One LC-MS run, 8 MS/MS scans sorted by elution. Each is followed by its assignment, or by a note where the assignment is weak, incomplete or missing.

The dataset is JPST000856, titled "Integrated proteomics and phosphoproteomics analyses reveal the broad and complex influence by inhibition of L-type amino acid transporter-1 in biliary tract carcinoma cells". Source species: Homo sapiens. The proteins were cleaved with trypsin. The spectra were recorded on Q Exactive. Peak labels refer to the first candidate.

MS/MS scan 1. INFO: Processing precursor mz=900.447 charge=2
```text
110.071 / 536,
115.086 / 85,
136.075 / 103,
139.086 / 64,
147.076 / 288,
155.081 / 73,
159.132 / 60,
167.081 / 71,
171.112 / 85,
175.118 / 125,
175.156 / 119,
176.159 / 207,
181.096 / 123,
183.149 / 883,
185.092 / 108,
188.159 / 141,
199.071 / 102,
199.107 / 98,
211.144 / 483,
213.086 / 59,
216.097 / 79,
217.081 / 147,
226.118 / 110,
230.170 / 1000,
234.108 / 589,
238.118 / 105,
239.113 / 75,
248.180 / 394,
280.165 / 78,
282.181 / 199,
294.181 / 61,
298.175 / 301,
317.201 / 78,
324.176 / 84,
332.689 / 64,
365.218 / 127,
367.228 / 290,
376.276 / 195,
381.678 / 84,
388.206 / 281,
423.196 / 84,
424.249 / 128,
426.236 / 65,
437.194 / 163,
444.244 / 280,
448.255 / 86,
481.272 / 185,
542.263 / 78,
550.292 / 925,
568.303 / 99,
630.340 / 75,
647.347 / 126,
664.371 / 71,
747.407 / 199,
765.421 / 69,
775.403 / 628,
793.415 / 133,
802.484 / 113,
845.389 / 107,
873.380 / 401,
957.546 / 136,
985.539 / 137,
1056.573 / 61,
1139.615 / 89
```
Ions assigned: 147.076 -> y1, 234.108 -> y2, 444.244 -> y4, 367.228 -> b1, 424.249 -> b2, 481.272 -> b3, 873.380 -> b6, 542.263 -> b8^2+, 216.097 -> y2-H2O, 217.081 -> y2-NH3, 426.236 -> y4-H2O, 550.292 -> b4-H3PO4, 647.347 -> b5-H3PO4, 775.403 -> b6-H3PO4, 985.539 -> b8-H3PO4, 1056.573 -> b9-H3PO4, 845.389 -> a6, 280.165 -> internal PLS-H2O, 282.181 -> internal PLA, 298.175 -> internal PLS, 110.071 -> imm H, 230.170 -> whole tag
Likeliest peptide: [TMT6plex]-HGGS[Phospho]PQPLATTPLSQ, 0.99
Mods: a TMT 6/10/11-plex tag on the N-terminus and phosphorylation on S4
Formula: C72[13C]4H124N20[15N]O27P
Monoisotopic mass: 1798.8818 Da
Source protein: Serine/arginine repetitive matrix protein 2 (SRRM2, Q9UQ35)
Position in protein: 374-388
Precursor neutral mass: 1798.879 Da
Peptide ends: one end was not made by the enzyme
Order not fixed by the main ion series: S4-Q6, P7-L8, A9-T11, P12-L13

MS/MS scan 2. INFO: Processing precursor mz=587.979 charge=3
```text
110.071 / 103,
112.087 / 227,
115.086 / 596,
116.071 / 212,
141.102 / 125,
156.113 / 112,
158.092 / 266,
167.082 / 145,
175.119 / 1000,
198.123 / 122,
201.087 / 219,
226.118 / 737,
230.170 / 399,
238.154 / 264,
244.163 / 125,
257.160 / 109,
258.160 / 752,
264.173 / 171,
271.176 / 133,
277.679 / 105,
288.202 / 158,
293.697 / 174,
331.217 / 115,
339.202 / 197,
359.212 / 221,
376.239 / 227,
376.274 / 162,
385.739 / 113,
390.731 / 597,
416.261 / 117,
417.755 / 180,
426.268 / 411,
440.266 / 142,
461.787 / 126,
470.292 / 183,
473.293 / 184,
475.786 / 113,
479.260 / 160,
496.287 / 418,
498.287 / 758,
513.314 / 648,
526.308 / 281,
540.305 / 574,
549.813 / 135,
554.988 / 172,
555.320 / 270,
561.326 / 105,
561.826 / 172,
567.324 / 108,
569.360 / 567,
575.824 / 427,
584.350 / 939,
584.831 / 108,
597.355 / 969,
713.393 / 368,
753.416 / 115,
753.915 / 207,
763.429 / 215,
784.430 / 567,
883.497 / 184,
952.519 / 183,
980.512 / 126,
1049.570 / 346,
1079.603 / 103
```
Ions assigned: 175.119 -> y1, 288.202 -> y2, 416.261 -> y3, 513.314 -> y4, 257.160 -> y4^2+, 584.350 -> y5, 713.393 -> y6, 784.430 -> y7, 883.497 -> y8, 359.212 -> b1, 258.160 -> b2^2+, 158.092 -> y1-NH3, 271.176 -> y2-NH3, 496.287 -> y4-NH3, 567.324 -> y5-NH3, 952.519 -> y9-H3PO4, 1049.570 -> y10-H3PO4, 498.287 -> b2-NH3, 597.355 -> b3-NH3, 390.731 -> b5-H3PO4^2+, 440.266 -> b6-H3PO4^2+, 475.786 -> b7-H3PO4^2+, 1079.603 -> b8-H3PO4, 540.305 -> b8-H3PO4^2+, 575.824 -> b9-H3PO4^2+, 331.217 -> a1, 554.988 -> parent-H3PO4^3+, 198.123 -> internal PQ-CO, 201.087 -> internal AE, 226.118 -> internal PQ, 339.202 -> internal PQL, 112.087 -> imm R-NH3, 230.170 -> whole tag, 555.320 -> parent-H3PO4^3+ isotope
Likeliest peptide: [TMT6plex]-ERVPS[Phospho]VAEAPQLR via the M+1 peak, 0.90
Mods: a TMT 6/10/11-plex tag on the N-terminus and phosphorylation on S5
Formula: C70[13C]4H127N21[15N]O25P
Monoisotopic mass: 1759.9185 Da
Precursor neutral mass: 1760.915 Da (M+1 peak)
Order not fixed by the main ion series: V3-S5

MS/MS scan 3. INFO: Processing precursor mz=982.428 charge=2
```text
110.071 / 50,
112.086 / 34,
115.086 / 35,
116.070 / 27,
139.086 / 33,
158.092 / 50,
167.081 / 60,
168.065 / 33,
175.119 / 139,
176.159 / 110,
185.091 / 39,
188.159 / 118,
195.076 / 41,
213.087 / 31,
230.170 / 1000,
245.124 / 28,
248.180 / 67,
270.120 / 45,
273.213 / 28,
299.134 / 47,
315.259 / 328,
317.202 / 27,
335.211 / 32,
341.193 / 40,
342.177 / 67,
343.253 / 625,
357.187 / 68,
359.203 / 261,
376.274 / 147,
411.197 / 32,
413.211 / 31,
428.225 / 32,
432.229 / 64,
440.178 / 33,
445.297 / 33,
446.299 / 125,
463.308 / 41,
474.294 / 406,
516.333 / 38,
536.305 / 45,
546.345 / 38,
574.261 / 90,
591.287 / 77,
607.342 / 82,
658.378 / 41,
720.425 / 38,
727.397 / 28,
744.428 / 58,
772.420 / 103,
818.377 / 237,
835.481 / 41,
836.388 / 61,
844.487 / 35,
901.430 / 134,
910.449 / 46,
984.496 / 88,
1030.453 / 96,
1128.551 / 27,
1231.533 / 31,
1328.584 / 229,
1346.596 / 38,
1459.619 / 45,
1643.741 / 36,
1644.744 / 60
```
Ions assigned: 175.119 -> y1, 359.203 -> y3, 343.253 -> b1, 474.294 -> b2, 658.378 -> b4, 772.420 -> b5, 984.496 -> b7, 1128.551 -> b9, 158.092 -> y1-NH3, 245.124 -> y2-NH3, 341.193 -> y3-H2O, 342.177 -> y3-NH3, 428.225 -> y4-H3PO4, 591.287 -> y5-H3PO4, 315.259 -> a1, 446.299 -> a2, 744.428 -> a5, 299.134 -> internal PSN, 112.086 -> imm R-NH3, 230.170 -> whole tag
Likeliest peptide: [TMT6plex]-LMPSNPDSGM[Oxidation]YS[Phospho]PSR, 0.99
Mods: a TMT 6/10/11-plex tag on the N-terminus, oxidation on M10 and phosphorylation on S12
Formula: C76[13C]4H128N20[15N]O30PS2
Monoisotopic mass: 1962.8420 Da
Source protein: AT-rich interactive domain-containing protein 1A (ARID1A, O14497)
Position in protein: 1309-1323
Precursor neutral mass: 1962.841 Da
Peptide ends: one end was not made by the enzyme
Order not fixed by the main ion series: P3-S4, P6-D7, S8-G9, M10-S12, P13-S14

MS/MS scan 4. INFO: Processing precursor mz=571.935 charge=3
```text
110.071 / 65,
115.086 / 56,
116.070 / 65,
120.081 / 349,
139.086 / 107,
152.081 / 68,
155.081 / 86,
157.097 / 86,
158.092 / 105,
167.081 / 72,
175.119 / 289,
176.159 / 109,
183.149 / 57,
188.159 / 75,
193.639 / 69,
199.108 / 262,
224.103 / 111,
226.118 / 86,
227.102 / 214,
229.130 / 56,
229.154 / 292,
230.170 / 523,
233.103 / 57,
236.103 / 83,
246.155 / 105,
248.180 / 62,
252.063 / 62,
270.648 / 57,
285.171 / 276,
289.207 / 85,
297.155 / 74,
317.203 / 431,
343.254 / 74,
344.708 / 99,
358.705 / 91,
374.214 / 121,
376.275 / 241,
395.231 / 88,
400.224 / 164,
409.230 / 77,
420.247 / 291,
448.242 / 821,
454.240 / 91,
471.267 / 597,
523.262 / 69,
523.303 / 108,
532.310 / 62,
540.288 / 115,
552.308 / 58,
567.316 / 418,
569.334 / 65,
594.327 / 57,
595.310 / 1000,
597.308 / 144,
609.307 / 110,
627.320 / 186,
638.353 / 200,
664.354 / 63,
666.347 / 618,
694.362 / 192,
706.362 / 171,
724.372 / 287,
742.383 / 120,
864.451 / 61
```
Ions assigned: 175.119 -> y1, 246.155 -> y2, 374.214 -> y4, 471.267 -> y5, 317.203 -> b1, 448.242 -> b2, 595.310 -> b3, 666.347 -> b4, 158.092 -> y1-NH3, 229.130 -> y2-NH3, 454.240 -> y5-NH3, 540.288 -> y6-H3PO4, 270.648 -> y6-H3PO4^2+, 627.320 -> y7-H3PO4, 724.372 -> y8-H3PO4, 289.207 -> a1, 420.247 -> a2, 567.316 -> a3, 638.353 -> a4, 155.081 -> internal PG, 199.108 -> internal PE-CO, 226.118 -> internal PGA, 227.102 -> internal PE, 297.155 -> internal PGAA, 120.081 -> imm F, 230.170 -> whole tag
Likeliest peptide: [TMT6plex]-SMFAPEPSS[Phospho]PGAAR, 0.95
Mods: a TMT 6/10/11-plex tag on the N-terminus and phosphorylation on S9
Formula: C68[13C]4H114N18[15N]O25PS
Monoisotopic mass: 1712.7796 Da
Source protein: GTP-binding protein 1 (GTPBP1, O00178)
Position in protein: 17-30
Precursor neutral mass: 1712.783 Da
Peptide ends: one end was not made by the enzyme
Order not fixed by the main ion series: P5-S9, G11-A12

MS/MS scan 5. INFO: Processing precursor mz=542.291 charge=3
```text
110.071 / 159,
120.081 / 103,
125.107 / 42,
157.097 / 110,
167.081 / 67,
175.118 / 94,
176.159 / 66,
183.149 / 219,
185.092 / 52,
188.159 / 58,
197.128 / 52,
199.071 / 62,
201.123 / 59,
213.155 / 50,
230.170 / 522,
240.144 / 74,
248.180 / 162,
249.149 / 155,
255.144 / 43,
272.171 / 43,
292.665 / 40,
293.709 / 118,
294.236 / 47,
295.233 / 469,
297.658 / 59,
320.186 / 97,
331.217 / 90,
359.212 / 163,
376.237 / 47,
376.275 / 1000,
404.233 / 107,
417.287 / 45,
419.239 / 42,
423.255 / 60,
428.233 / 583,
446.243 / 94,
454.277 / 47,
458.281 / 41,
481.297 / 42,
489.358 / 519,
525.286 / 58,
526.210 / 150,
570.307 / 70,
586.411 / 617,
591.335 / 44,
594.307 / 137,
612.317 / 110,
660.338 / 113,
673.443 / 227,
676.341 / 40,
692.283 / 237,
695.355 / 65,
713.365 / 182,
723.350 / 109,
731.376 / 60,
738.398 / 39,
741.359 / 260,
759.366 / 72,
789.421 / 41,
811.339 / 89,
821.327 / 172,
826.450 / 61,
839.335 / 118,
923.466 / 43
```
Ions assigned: 376.275 -> y1, 489.358 -> y2, 586.411 -> y3, 293.709 -> y3^2+, 673.443 -> y4, 359.212 -> b1, 526.210 -> b2, 839.335 -> b5, 428.233 -> b2-H3PO4, 525.286 -> b3-H3PO4, 612.317 -> b4-H3PO4, 692.283 -> b4-H2O, 741.359 -> b5-H3PO4, 821.327 -> b5-H2O, 331.217 -> a1, 811.339 -> a5, 157.097 -> internal PS-CO, 167.081 -> internal PS-H2O, 185.092 -> internal PS, 201.123 -> internal IS, 230.170 -> whole tag
Likeliest peptide: [TMT6plex]-ES[Phospho]PSEISPIK[TMT6plex], 0.99
Mods: a TMT 6/10/11-plex tag on the N-terminus, phosphorylation on S2 and a TMT 6/10/11-plex tag on K10
Formula: C63[13C]8H120N13[15N]2O25P
Monoisotopic mass: 1623.8526 Da
Source protein: Wings apart-like protein homolog (WAPL, Q7Z5K2)
Position in protein: 220-229
Precursor neutral mass: 1623.851 Da
Peptide ends: one end was not made by the enzyme
Order not fixed by the main ion series: P3-E5

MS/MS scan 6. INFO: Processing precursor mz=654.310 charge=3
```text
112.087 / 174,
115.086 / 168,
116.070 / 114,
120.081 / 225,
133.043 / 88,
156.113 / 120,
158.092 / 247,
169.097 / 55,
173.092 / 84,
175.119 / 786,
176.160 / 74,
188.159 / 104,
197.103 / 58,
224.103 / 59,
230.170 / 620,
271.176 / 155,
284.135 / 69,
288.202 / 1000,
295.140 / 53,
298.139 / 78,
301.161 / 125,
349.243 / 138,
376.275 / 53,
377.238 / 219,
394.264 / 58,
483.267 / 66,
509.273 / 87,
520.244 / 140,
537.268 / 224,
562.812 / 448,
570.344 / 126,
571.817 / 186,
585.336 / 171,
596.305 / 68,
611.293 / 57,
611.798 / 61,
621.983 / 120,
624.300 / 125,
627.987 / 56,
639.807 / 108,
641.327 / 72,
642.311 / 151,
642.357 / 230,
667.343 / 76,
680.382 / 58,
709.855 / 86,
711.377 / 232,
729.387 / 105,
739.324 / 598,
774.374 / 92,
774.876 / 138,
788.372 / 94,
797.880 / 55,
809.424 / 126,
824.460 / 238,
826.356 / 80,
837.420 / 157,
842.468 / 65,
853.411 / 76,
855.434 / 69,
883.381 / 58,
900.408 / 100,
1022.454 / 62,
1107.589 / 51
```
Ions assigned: 175.119 -> y1, 288.202 -> y2, 585.336 -> y5, 642.357 -> y6, 729.387 -> y7, 842.468 -> y8, 611.798 -> y11^2+, 377.238 -> b1, 537.268 -> b2, 624.300 -> b3, 739.324 -> b4, 158.092 -> y1-NH3, 271.176 -> y2-NH3, 711.377 -> y7-H2O, 824.460 -> y8-H2O, 562.812 -> y11-H3PO4^2+, 611.293 -> b9-H3PO4^2+, 639.807 -> b10-H3PO4^2+, 788.372 -> b13-H3PO4^2+, 349.243 -> a1, 509.273 -> a2, 596.305 -> a3, 169.097 -> internal PA, 298.139 -> internal PAE, 112.087 -> imm R-NH3, 120.081 -> imm F, 133.043 -> imm C(cam), 230.170 -> whole tag
Likeliest peptide: [TMT6plex]-FC[Carbamidomethyl]SN[Deamidated]S[Phospho]GRLSGPAELR, 0.90
Mods: a TMT 6/10/11-plex tag on the N-terminus, carbamidomethylation on C2, deamidation on N4 and phosphorylation on S5
Formula: C76[13C]4H131N23[15N]O29PS
Monoisotopic mass: 1959.9077 Da
Source protein: Melanoma inhibitory activity protein 2 (MIA2, Q96PC5)
Position in protein: 1235-1249
Precursor neutral mass: 1959.908 Da
Order not fixed by the main ion series: S5-R7, P11-E13

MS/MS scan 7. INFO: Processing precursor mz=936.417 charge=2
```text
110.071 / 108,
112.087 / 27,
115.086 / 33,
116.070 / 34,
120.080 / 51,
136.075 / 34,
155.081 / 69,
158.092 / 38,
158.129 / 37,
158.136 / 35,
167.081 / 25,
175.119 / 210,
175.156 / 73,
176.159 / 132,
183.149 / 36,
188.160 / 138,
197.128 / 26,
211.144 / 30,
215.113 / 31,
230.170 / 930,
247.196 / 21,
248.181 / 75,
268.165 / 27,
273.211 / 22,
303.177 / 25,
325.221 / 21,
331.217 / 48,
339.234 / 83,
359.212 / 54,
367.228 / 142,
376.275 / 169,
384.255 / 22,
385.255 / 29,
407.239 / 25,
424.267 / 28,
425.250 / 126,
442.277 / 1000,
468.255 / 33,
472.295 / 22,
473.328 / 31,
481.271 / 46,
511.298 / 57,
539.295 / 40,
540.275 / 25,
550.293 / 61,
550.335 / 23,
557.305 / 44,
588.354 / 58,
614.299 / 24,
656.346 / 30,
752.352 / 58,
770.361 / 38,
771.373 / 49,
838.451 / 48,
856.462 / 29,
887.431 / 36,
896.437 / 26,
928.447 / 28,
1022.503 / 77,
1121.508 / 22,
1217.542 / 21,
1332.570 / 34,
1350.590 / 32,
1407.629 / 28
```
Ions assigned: 175.119 -> y1, 385.255 -> y3, 442.277 -> y4, 557.305 -> y5, 1022.503 -> y9, 367.228 -> b1, 481.271 -> b2, 158.092 -> y1-NH3, 424.267 -> y4-H2O, 425.250 -> y4-NH3, 540.275 -> y5-NH3, 1407.629 -> y13-H3PO4, 550.293 -> b3-H2O, 752.352 -> b5-H3PO4, 1217.542 -> b9-H3PO4, 1332.570 -> b10-H3PO4, 339.234 -> a1, 887.431 -> parent-H3PO4^2+, 155.081 -> internal GP, 183.149 -> internal PL-CO, 211.144 -> internal PL, 268.165 -> internal GPL, 110.071 -> imm H, 112.087 -> imm R-NH3, 120.080 -> imm F, 230.170 -> whole tag
Likeliest peptide: [TMT6plex]-HNSS[Phospho]DGFFNN[Deamidated]GPLR, 0.80
Precursor neutral mass: 1870.819 Da

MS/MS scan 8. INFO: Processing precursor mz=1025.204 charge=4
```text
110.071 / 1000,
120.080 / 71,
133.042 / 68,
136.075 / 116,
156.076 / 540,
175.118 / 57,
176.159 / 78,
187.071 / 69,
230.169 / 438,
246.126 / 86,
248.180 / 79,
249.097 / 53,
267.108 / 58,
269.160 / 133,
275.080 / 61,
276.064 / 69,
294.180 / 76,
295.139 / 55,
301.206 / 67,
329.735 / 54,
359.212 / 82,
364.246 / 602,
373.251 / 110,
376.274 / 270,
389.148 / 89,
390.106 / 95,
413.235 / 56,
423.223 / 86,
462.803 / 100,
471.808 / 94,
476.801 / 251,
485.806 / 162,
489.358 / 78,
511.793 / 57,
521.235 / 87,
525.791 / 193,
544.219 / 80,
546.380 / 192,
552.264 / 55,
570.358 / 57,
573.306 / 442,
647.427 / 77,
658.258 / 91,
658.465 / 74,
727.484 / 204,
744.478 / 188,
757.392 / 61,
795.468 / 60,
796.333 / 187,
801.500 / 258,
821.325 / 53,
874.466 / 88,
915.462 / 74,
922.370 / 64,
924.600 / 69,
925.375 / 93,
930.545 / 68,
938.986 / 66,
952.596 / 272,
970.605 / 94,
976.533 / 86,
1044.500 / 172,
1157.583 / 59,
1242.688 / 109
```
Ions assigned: 156.076 -> y1, 269.160 -> y2, 544.219 -> y4, 658.258 -> y5, 821.325 -> y6, 922.370 -> y7, 301.206 -> b1, 658.465 -> b2, 329.735 -> b2^2+, 413.235 -> b3^2+, 525.791 -> b5^2+, 727.484 -> b3-H3PO4, 364.246 -> b3-H3PO4^2+, 952.596 -> b5-H3PO4, 476.801 -> b5-H3PO4^2+, 874.466 -> b12-H3PO4^2+, 938.986 -> b13-H3PO4^2+, 249.097 -> internal EH-H2O, 267.108 -> internal EH, 275.080 -> internal NC[Carbamidomethyl], 276.064 -> internal C[Carbamidomethyl]D, 294.180 -> internal PPV, 389.148 -> internal C[Carbamidomethyl]LD, 390.106 -> internal NC[Carbamidomethyl]D, 423.223 -> internal PPVE, 552.264 -> internal PPVEE, 110.071 -> imm H, 120.080 -> imm F, 133.042 -> imm C(cam), 136.075 -> imm Y, 230.169 -> whole tag
Likeliest peptide: [TMT6plex]-AK[TMT6plex]S[Phospho]PQPPVEEEDEHFDDTVVC[Carbamidomethyl]LDTYNC[Carbamidomethyl]DLH, 0.90
Mods: a TMT 6/10/11-plex tag on the N-terminus, a TMT 6/10/11-plex tag on K2, phosphorylation on S3, carbamidomethylation on C21 and carbamidomethylation on C27
Formula: C167[13C]8H264N41[15N]2O64PS2
Monoisotopic mass: 4096.8113 Da
Source protein: Heterogeneous nuclear ribonucleoprotein U (HNRNPU, Q00839)
Position in protein: 269-298
Precursor neutral mass: 4096.787 Da
Peptide ends: one end was not made by the enzyme
Order not fixed by the main ion series: P4-Q5, P6-D23, C27-D28